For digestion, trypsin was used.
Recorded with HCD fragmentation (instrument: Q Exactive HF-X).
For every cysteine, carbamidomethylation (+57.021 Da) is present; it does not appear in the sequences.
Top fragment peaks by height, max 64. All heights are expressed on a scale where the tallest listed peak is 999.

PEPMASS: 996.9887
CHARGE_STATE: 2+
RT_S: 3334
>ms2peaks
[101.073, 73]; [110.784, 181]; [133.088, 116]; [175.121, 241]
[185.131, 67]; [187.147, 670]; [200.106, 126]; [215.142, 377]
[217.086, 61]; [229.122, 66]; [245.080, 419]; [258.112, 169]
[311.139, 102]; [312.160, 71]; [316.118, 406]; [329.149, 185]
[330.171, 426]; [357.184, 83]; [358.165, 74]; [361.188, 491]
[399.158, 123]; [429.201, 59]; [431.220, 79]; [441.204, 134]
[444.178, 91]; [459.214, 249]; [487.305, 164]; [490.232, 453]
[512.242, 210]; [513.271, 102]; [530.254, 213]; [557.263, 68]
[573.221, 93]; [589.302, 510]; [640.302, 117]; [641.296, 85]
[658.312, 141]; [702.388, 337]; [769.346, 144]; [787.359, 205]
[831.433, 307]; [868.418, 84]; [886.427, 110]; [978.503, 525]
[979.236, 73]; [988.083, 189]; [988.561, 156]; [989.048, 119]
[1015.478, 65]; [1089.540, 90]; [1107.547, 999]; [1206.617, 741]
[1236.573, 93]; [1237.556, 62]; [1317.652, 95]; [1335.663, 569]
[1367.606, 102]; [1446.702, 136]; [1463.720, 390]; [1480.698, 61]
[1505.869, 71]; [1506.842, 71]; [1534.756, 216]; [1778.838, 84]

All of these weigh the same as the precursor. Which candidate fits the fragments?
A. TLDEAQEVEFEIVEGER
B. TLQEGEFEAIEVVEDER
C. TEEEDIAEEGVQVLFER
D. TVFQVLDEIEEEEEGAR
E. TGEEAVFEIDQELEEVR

TLDEAQEVEFEIVEGER, candidate A.

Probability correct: 99%
Matched peaks: 101.073 = immonium Q, 175.121 = y(1), 187.147 = a(2), 200.106 = int AQ, 215.142 = b(2), 217.086 = int DE-CO, 229.122 = int LD, 245.080 = int DE, 258.112 = int QE, 311.139 = int EAQ-H2O, 312.160 = b(3)-H2O, 316.118 = int DEA, 329.149 = int EAQ, 330.171 = b(3), 357.184 = int QEV, 358.165 = int LDE, 361.188 = y(3), 429.201 = int LDEA, 431.220 = a(4), 441.204 = b(4)-H2O, 444.178 = int DEAQ, 459.214 = b(4), 490.232 = y(4), 512.242 = b(5)-H2O, 530.254 = b(5), 589.302 = y(5), 640.302 = b(6)-H2O, 658.312 = b(6), 702.388 = y(6), 769.346 = b(7)-H2O, 787.359 = b(7), 831.433 = y(7), 868.418 = b(8)-H2O, 886.427 = b(8), 978.503 = y(8), 1015.478 = b(9), 1089.540 = y(9)-H2O, 1107.547 = y(9), 1206.617 = y(10), 1317.652 = y(11)-H2O, 1335.663 = y(11), 1446.702 = y(12)-NH3, 1463.720 = y(12), 1534.756 = y(13), 1778.838 = y(15)